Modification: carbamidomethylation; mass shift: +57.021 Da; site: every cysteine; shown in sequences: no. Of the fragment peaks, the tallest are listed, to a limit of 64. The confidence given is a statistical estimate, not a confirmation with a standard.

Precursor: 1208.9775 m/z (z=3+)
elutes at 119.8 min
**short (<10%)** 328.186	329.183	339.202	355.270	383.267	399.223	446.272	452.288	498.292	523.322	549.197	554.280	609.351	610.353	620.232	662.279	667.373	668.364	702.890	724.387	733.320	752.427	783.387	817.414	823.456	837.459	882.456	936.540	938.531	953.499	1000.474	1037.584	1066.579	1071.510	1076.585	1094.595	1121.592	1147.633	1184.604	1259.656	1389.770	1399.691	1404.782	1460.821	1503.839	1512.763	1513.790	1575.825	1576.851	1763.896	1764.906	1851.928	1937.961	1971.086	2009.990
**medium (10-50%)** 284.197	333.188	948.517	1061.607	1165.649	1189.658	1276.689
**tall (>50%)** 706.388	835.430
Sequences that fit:
* VALVDPDLLTGAPAAVLASSGMDALSQLIEPYLSAR 99%
Molecular formula: C161H266N40O52S
Calculated mass: 3623.9120 Da
Intensity explained: 78%
Bond coverage: 22 of 35
Order not fixed by the main ion series: V1-L3, P6-L8, G11-A12, P13-A15, L17-A18, G21-M22, P31-Y32, S34-R36
Marked peaks:
284.197	b3
328.186	int. LVD
329.183	int. LSQ
333.188	y3
339.202	int. PAAV
355.270	a4
383.267	b4
399.223	int. ALVD
446.272	y4
452.288	int. PAAVL
498.292	b5
523.322	int. PAAVLA
706.388	y6
817.414	y7-H2O
823.456	b8
835.430	y7
882.456	y16^2
936.540	b9
948.517	y8
1037.584	b10
1061.607	y9
1147.633	b12-H2O
1165.649	b12
1189.658	y10
1259.656	y11-NH3
1276.689	y11
1389.770	y12
1404.782	b15
1460.821	y13
1503.839	b16
1575.825	y14
1763.896	y16
1764.906	y16 13C
1937.961	y18

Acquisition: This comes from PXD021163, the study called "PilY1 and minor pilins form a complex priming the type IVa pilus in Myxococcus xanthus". The specimen is from Myxococcus xanthus DK 1622. The sample: strain: DK1622 derivative. enzyme=trypsin. Instrument = Q Exactive.